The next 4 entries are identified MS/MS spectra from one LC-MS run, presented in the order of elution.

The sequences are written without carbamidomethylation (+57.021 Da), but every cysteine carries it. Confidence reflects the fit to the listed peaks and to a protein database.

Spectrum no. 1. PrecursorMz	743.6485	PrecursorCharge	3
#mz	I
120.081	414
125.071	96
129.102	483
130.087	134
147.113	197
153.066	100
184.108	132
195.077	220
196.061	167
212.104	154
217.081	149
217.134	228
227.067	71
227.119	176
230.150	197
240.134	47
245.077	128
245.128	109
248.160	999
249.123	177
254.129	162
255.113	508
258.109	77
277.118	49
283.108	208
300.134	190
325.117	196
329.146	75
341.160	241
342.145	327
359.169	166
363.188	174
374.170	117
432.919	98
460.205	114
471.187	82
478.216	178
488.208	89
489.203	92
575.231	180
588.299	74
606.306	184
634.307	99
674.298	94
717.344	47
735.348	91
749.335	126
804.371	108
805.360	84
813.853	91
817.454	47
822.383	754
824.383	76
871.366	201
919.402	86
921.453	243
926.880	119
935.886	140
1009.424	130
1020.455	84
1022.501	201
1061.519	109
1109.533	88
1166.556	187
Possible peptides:
#1 NPFEDEDDTGSTVSEKDDTK 99%
Modified residues: none
Mass error: -0.2 ppm
Explained intensity: 74%
Measured neutral mass: 2227.924 Da
What each peak is: 248.16 [y2], 822.38 [y7], 129.10 [y1-H2O], 120.08 [F immonium], 342.15 [b3-NH3], 921.45 [y8], 341.16 [b3-H2O], 217.13 [int(PF-CO)], 195.08 [b2-NH3], 871.37 [y16²⁺], 1022.50 [y9], 230.15 [y2-H2O], 147.11 [y1], 1166.56 [y11], 606.31 [y5], 478.22 [y4], 249.12 [int(FE-CO)], 363.19 [y3], 359.17 [b3], 212.10 [b2], 217.08 [int(DT)], 935.89 [y17²⁺], 130.09 [y1-NH3], 184.11 [a2], 1009.42 [y18²⁺], 245.08 [int(ED)], 749.34 [y14²⁺], 926.88 [y17-H2O²⁺], 374.17 [int(PFE)], 460.21 [y4-H2O], 245.13 [int(PF)], 804.37 [y7-H2O], 634.31 [y12²⁺], 735.35 [y6], 813.85 [y15²⁺], 488.21 [b4], 1109.53 [y10], 805.36 [y7-NH3], 471.19 [b4-NH3], 588.30 [y5-H2O], 227.07 [int(ED-H2O)], 277.12 [int(FE)], 717.34 [y6-H2O]

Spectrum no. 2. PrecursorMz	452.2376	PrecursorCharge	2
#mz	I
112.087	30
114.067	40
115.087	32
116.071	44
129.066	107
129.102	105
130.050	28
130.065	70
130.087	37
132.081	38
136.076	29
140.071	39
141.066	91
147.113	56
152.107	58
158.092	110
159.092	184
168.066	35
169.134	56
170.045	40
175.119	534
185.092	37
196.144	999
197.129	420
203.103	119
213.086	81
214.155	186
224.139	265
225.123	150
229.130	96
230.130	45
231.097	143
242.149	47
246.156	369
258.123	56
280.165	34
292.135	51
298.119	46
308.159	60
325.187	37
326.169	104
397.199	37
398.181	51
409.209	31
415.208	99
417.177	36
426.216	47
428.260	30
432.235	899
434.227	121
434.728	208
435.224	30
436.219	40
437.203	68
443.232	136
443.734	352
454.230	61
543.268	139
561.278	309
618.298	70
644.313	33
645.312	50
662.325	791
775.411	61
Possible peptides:
#1 QLTEWAR 99%
Modified residues: none
Mass error: -0.4 ppm
Explained intensity: 58%
Measured neutral mass: 902.461 Da
What each peak is: 432.24 [y3], 662.33 [y5], 175.12 [y1], 246.16 [y2], 561.28 [y4], 224.14 [b2-H2O], 214.16 [a2], 159.09 [W immonium], 225.12 [b2-NH3], 231.10 [int(TE)], 543.27 [y4-H2O], 443.23 [precursor-H2O²⁺], 203.10 [int(TE-CO)], 158.09 [y1-NH3], 326.17 [b3-NH3], 415.21 [y3-NH3], 229.13 [y2-NH3], 213.09 [int(TE-H2O)], 454.23 [b4-H2O], 775.41 [y6], 258.12 [int(WA)], 242.15 [b2], 230.13 [int(WA-CO)], 325.19 [b3-H2O], 417.18 [int(TEW)], 644.31 [y5-H2O], 112.09 [R-NH3 immonium]

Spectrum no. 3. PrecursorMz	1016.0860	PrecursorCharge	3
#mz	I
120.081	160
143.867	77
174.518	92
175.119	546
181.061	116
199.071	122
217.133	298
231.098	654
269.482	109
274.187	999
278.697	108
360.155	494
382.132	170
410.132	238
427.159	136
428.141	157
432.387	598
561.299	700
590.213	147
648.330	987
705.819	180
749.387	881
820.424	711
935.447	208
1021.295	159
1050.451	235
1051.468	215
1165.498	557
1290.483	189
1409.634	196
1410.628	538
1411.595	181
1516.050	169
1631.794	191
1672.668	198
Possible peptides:
#1 ESNNPFSSTDANGDSNPFDDDATSGTEVR 90%
Modified residues: none
Mass error: +0.6 ppm
Explained intensity: 67%
Measured neutral mass: 3045.236 Da
What each peak is: 274.19 [y2], 648.33 [y6], 749.39 [y7], 820.42 [y8], 561.30 [y5], 231.10 [int(TE)], 1165.50 [y11], 175.12 [y1], 360.16 [int(PFD)], 1050.45 [y10], 935.45 [y9], 1409.63 [y13], 120.08 [F immonium], 428.14 [b4-NH3], 590.21 [int(PFDDD)], 427.16 [b4-H2O], 199.07 [b2-H2O]

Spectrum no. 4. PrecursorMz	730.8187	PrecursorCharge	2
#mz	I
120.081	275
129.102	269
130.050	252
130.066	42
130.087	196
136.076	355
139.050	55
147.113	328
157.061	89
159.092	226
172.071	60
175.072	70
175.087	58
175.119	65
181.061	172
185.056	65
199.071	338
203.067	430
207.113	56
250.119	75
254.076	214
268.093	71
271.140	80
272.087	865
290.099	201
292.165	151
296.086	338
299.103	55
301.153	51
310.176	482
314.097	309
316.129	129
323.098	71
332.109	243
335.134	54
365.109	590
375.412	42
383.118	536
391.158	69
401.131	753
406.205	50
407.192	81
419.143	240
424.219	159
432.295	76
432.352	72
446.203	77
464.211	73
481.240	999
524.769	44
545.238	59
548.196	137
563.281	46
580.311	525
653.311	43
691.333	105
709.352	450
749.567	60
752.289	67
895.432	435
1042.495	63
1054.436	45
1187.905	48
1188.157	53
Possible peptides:
#1 [Acetyl]-SSDSFWEVGNYK 99%
Modified residues: acetylation on the N-terminus
Mass error: -1.9 ppm
Explained intensity: 74%
Measured neutral mass: 1459.623 Da
What each peak is: 481.24 [y4], 272.09 [int(SDS-H2O)], 401.13 [b4-H2O], 580.31 [y5], 310.18 [y2], 709.35 [y6], 895.43 [y7], 203.07 [int(SD)], 136.08 [Y immonium], 199.07 [b2-H2O], 147.11 [y1], 314.10 [b3-H2O], 120.08 [F immonium], 129.10 [y1-H2O], 130.05 [b1], 332.11 [b3], 419.14 [b4], 159.09 [W immonium], 290.10 [int(SDS)], 130.09 [y1-NH3], 424.22 [y3], 292.17 [y2-H2O], 548.20 [b5-H2O], 316.13 [int(WE)], 407.19 [y3-NH3], 271.14 [int(VGN)], 464.21 [y4-NH3], 175.07 [int(SD-CO)], 752.29 [b6], 185.06 [int(SD-H2O)], 1042.50 [y8], 172.07 [int(GN)], 335.13 [int(GNY)], 563.28 [y5-NH3]

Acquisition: Species: Homo sapiens. Ion dissociation was performed by HCD.